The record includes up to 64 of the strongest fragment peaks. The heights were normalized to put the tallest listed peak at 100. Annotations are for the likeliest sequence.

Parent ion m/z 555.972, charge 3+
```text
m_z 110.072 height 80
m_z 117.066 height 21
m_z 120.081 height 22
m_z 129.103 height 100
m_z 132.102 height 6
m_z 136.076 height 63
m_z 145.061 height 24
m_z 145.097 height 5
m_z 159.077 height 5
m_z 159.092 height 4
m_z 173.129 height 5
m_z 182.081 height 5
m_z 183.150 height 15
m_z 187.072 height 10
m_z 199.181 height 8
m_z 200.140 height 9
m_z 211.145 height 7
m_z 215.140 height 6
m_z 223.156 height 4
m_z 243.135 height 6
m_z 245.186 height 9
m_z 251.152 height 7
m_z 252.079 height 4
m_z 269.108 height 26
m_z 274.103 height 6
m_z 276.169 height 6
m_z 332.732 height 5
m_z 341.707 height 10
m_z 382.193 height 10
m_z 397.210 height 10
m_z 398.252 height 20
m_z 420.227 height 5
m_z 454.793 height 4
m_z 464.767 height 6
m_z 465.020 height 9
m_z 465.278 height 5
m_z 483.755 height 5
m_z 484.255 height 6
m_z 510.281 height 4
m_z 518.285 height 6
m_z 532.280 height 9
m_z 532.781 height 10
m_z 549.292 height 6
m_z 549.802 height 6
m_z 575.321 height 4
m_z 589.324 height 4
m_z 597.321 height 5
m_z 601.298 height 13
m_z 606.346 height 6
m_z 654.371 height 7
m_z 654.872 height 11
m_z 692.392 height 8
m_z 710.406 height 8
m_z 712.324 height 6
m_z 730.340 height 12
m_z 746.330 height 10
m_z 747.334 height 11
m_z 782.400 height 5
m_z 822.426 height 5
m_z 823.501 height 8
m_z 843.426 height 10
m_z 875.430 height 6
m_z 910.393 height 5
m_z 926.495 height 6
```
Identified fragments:
* 182.08 = y1 +Y
* 397.21 = y3 +KS
* 601.30 = y5 +GF
* 730.34 = y6 +E
* 843.43 = y7 +L
* 269.11 = b2 +MH
* 382.19 = b3 +I
* 510.28 = b4 +K
* 597.32 = b5 +S
* 710.41 = b6 +I
* 823.50 = b7 +I
* 712.32 = y6-18
* 692.39 = b6-18
* 420.23 = int(GFKS)
* 110.07 = immonium H
* 120.08 = immonium F
* 136.08 = immonium Y
Best hit: MHIKSIILEGFKSY, 0.99
Modifications: none; Elemental formula: C78H124N18O20S; Calculated monoisotopic mass: 1664.8960 Da; Share of listed intensity explained: 40%; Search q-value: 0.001; Protein match: Structural maintenance of chromosomes protein 2 (SMC2, O95347); Position in protein: 1-14; Measured neutral mass: 1664.894 Da; Stretches of unproven order: M1-H2, G10-F11, K12-S13

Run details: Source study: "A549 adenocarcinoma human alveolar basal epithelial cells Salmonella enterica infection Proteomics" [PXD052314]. The study's record names Escherichia coli and Homo sapiens. Sample conditions: strain: A549; material: cells. These are peptides measured without any protease digest. Note that the data were acquired on Orbitrap Exploris 480 with HCD fragmentation.